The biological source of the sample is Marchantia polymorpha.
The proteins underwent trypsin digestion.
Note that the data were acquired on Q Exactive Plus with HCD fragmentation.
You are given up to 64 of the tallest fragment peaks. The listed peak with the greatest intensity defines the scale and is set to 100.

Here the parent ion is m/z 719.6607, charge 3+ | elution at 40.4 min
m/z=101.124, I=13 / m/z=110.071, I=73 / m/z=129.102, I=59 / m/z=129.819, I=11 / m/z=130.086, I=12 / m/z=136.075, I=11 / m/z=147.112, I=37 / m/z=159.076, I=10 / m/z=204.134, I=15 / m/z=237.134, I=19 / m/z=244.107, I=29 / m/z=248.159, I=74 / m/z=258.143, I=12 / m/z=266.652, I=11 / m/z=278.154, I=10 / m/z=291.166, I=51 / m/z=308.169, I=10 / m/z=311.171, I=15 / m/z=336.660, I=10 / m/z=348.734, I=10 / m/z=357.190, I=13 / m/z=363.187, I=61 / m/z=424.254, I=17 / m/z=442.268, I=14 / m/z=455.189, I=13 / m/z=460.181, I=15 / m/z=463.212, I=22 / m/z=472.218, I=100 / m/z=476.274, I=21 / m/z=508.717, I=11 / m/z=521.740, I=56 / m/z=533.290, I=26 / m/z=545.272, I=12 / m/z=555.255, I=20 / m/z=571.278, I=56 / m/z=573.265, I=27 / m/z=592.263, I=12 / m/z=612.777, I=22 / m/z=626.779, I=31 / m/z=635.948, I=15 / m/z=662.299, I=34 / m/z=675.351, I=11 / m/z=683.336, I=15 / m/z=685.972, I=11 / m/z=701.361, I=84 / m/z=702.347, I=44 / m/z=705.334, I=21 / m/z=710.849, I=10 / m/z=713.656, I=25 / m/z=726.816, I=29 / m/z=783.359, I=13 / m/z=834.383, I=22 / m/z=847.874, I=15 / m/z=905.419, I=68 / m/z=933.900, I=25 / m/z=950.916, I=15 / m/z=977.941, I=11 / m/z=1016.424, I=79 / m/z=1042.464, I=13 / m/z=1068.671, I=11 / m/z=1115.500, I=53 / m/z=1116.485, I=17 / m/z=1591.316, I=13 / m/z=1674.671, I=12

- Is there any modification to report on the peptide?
  Negative.

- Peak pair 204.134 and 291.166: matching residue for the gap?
  The gap amounts to 87.032; the matching residue is serine (S) at residue mass 87.032.

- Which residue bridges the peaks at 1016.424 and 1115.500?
  The residue matching the gap of 99.076 is valine (V), residue mass 99.068.

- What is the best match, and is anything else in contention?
  TGVEEDRNDVHAELEGDSGK
Estimated confidence: very high
Close rivals: none in contention

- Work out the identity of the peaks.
  147.112 (y1); 204.134 (y2); 291.166 (y3); 463.212 (y5); 592.263 (y6); 705.334 (y7); 834.383 (y8); 905.419 (y9); 1042.464 (y10); 521.740 (y10++); 571.278 (y11++); 685.972 (y19+++); 159.076 (b2); 258.143 (b3); 1016.424 (b9); 508.717 (b9++); 1115.500 (b10); 626.779 (b11++); 662.299 (b12++); 726.816 (b13++); 783.359 (b14++); 847.874 (b15++); 933.900 (b17++); 129.102 (y1-H2O); 130.086 (y1-NH3); 713.656 (precursor-H2O+++); 237.134 (int VH); 308.169 (int VHA); 110.071 (Imm-H)